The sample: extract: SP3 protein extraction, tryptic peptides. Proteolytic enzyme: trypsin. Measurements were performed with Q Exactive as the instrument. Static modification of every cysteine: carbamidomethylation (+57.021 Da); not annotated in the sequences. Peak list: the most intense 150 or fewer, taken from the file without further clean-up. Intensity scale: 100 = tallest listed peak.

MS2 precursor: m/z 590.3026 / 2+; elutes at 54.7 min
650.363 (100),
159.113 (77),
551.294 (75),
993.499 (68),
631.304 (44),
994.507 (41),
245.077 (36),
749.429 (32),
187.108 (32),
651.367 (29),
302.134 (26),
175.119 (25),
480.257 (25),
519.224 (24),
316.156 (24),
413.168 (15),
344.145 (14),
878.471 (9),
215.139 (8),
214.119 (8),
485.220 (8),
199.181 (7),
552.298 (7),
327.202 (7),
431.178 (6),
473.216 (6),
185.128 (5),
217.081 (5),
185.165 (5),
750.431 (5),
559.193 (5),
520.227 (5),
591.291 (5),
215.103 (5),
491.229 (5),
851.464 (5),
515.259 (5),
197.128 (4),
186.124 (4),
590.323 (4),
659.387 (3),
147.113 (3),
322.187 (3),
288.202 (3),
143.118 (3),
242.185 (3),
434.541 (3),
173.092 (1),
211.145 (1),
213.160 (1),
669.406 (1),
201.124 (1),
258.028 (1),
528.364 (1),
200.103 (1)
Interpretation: SVDQ[+0.9840]VVASAFR
Probability: 99%
Chemical formula: C51H82N14O18
Error: -2.1 ppm
Share of listed intensity explained: 75%
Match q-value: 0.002
Measured neutral mass: 1178.591 Da
Peak annotations:
| m/z | ion |
|---|---|
| 159.113 | a2+ |
| 175.119 | y1+ |
| 187.108 | b2+ |
| 215.103 | VD internal |
| 217.081 | DQ[+0.9840]-CO internal |
| 245.077 | DQ[+0.9840] internal |
| 302.134 | b3+ |
| 322.187 | y2+ |
| 344.145 | VDQ[+0.9840] internal |
| 413.168 | b4-H2O+ |
| 431.178 | b4+ |
| 480.257 | y4+ |
| 551.294 | y5+ |
| 552.298 | y5+ M+1 |
| 650.363 | y6+ |
| 651.367 | y6+ M+1 |
| 749.429 | y7+ |
| 750.431 | y7+ M+1 |
| 878.471 | y8+ |
| 993.499 | y9+ |
| 994.507 | y9+ M+1 |